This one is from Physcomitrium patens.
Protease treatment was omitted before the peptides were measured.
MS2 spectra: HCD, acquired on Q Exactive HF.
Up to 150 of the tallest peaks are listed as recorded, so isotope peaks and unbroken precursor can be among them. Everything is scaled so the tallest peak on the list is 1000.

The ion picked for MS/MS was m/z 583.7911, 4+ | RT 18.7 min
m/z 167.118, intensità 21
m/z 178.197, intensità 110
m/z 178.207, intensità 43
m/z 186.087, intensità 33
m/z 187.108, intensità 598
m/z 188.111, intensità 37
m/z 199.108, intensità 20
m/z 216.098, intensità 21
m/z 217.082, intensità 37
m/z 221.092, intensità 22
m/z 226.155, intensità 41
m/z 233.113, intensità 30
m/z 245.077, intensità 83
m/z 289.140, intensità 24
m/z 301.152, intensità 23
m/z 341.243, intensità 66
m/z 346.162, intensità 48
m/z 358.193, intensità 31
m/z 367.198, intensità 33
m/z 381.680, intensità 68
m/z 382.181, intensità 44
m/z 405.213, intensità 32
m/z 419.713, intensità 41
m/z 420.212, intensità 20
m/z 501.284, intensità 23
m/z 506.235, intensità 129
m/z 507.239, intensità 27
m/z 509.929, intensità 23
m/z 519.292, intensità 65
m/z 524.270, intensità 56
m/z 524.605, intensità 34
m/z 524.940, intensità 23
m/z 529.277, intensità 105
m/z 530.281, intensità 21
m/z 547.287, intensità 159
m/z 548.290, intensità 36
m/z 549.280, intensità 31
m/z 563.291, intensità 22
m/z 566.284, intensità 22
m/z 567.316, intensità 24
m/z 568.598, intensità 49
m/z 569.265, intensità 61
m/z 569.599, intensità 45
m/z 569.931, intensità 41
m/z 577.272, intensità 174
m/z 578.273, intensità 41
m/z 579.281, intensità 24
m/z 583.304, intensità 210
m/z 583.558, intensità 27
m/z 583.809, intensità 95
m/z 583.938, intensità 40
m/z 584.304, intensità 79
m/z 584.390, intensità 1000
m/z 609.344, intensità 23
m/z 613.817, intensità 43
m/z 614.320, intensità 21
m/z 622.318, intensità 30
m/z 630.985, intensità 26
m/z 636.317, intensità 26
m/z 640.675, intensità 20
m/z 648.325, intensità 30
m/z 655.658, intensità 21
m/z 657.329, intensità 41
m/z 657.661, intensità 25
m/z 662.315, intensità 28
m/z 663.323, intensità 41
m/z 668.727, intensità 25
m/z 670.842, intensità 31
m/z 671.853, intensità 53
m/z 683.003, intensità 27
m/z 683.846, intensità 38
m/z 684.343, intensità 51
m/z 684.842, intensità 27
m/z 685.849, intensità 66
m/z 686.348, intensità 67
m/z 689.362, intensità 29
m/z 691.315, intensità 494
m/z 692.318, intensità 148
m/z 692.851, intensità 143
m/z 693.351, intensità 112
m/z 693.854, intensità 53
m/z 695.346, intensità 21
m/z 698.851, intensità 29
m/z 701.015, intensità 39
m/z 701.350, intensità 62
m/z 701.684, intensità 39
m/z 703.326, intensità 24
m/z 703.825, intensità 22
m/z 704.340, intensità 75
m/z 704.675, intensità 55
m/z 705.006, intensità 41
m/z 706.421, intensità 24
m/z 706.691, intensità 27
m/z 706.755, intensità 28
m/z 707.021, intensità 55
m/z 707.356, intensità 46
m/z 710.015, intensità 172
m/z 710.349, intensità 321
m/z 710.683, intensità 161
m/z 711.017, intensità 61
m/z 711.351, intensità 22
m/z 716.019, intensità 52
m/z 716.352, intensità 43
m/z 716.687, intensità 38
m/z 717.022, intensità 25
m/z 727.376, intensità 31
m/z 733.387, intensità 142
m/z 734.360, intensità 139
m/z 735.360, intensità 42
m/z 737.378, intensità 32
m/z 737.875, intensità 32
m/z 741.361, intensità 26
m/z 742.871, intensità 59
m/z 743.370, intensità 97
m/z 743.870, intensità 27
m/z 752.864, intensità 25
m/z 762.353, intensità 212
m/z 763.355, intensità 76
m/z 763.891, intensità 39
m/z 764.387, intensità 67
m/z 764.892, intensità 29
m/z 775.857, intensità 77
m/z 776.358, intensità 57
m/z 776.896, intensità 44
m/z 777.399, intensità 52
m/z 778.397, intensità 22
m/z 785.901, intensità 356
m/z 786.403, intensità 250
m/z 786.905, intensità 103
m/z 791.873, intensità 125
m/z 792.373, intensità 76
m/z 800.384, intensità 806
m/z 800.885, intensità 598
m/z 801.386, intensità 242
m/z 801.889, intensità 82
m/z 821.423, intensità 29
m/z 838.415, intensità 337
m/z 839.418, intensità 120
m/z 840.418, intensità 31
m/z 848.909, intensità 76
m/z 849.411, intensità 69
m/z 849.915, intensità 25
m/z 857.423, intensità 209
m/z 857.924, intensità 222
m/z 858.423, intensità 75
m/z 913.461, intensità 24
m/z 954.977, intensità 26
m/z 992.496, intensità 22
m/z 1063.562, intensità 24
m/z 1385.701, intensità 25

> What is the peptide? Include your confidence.
REGYANAPGQRAVNDPKYGTPA
Match confidence: 0.99
Other possibilities: none

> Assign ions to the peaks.
186.087: internal-AN; 187.108: y2+; 188.111: y2+ iso1; 199.108: internal-TP; 221.092: internal-GY; 226.155: internal-PK; 289.140: b5++; 346.162: b6++; 358.193: y7-H2O++; 367.198: y7++; 381.680: b7++; 382.181: b7++ iso1; 506.235: b4+; 507.239: b4+ iso1; 524.270: y15+++; 524.605: y15+++ iso1; 524.940: y15+++ iso2; 547.287: internal-PKYGT; 548.290: internal-PKYGT iso1; 549.280: a5+; 577.272: b5+; 578.273: b5+ iso1; 579.281: b5+ iso2; 609.344: internal-PGQRAV; 636.317: b12++; 663.323: b18+++; 683.003: y20+++; 685.849: b13++; 686.348: b13++ iso1; 691.315: b6+; 692.318: b6+ iso1; 716.019: b20+++; 716.352: b20+++ iso1; 716.687: b20+++ iso2; 717.022: b20+++ iso3; 733.387: y7+; 734.360: b14-NH3++; 737.378: y14++; 737.875: y14++ iso1; 742.871: b14++; 743.370: b14++ iso1; 743.870: b14++ iso2; 762.353: b7+; 763.355: b7+ iso1; 776.896: y15-H2O++; 777.399: y15-H2O++ iso1; 785.901: y15++; 786.403: y15++ iso1; 786.905: y15++ iso2; 791.873: b15-NH3++; 792.373: b15-NH3++ iso1; 800.384: b15++; 800.885: b15++ iso1; 801.386: b15++ iso2; 801.889: b15++ iso3; 821.423: y16++; 848.909: b16++; 849.411: b16++ iso1; 849.915: b16++ iso2